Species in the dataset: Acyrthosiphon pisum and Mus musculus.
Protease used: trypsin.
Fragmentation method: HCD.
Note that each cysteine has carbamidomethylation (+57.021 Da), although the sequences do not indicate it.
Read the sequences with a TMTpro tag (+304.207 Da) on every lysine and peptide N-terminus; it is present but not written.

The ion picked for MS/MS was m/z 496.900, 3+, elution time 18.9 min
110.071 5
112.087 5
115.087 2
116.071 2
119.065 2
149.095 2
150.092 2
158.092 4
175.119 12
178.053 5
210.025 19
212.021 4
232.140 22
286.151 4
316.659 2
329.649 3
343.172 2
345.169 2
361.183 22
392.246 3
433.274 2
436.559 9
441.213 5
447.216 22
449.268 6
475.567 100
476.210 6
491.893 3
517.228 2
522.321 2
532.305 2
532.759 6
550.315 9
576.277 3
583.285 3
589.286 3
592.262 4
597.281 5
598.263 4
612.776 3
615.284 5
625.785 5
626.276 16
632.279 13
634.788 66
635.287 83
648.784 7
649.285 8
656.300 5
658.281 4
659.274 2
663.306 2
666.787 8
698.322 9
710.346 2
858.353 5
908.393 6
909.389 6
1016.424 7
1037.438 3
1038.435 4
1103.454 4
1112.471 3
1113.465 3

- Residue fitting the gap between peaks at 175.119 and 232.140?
  The spacing comes out at 57.021. That corresponds to glycine (G), residue mass 57.021.

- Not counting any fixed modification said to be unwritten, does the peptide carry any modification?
  Yes, it bears oxidation on M5.

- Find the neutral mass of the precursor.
  The m/z less the proton mass (1.00728), all multiplied by 3, is 1487.678 Da.

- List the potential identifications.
  1. SGTCM[+15.9949]RDEGR	99%

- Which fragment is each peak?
  112.087 is immonium R-NH3 | 158.092 is y1-NH3 | 175.119 is y1 | 232.140 is y2 | 316.659 is y5++ | 343.172 is y3-H2O | 361.183 is y3 | 392.246 is b1 | 449.268 is b2 | 475.567 is prec-CH4SO+++ | 476.210 is y4 | 522.321 is a3 | 532.305 is b3-H2O | 550.315 is b3 | 615.284 is y5-NH3 | 648.784 is b9-H2O++ | 649.285 is b9-H2O++ iso1 | 710.346 is b4

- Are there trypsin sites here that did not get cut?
  The chain stayed uncut after R6, which makes 1.

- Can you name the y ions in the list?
  y1, y2, y3, y4 and y5.

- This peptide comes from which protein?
  Ankyrin-2 (Ank2, Q8C8R3, Mus musculus), residues 1535 to 1544.